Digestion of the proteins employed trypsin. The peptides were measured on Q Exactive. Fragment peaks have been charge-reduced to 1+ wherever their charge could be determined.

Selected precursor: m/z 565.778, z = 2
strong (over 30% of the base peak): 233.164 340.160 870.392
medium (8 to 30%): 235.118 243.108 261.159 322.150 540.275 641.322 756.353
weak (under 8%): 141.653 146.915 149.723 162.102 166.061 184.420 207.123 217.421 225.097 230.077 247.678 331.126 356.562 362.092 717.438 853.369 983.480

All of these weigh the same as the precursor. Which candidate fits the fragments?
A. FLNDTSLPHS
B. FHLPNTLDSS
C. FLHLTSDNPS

A
Count the b and y ions that match: 8 for A, 1 for B and 3 for C.

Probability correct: 0.99
Peak labels: {"207.123": "int(PH-CO)", "225.097": "y2-H2O", "230.077": "int(ND)", "233.164": "a2", "235.118": "int(PH)", "243.108": "y2", "261.159": "b2", "322.150": "y3-H2O", "331.126": "int(NDT)", "340.160": "y3", "540.275": "y5", "641.322": "y6", "756.353": "y7", "853.369": "y8-NH3", "870.392": "y8", "983.480": "y9"}